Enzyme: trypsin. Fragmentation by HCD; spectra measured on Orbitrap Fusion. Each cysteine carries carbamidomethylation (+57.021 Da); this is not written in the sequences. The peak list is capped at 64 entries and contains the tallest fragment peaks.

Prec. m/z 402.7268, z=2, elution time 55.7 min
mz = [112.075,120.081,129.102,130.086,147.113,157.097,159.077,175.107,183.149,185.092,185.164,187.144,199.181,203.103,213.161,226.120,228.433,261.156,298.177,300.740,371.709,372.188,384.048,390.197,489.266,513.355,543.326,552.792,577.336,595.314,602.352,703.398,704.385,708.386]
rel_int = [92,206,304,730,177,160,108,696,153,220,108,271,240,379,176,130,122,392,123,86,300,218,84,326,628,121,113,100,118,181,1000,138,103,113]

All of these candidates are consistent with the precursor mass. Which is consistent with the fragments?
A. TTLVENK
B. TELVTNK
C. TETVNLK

The answer is A.

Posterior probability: 99%
Peak identities: y5 (602.352) | y1-NH3 (130.086) | a2 (175.107) | y4 (489.266) | y2 (261.156) | b2 (203.103) | y3 (390.197) | y1-H2O (129.102) | b2-H2O (185.092) | y3-H2O (372.188) | y1 (147.113) | int LV (213.161) | y6 (703.398) | b3-H2O (298.177) | int LV-CO (185.164)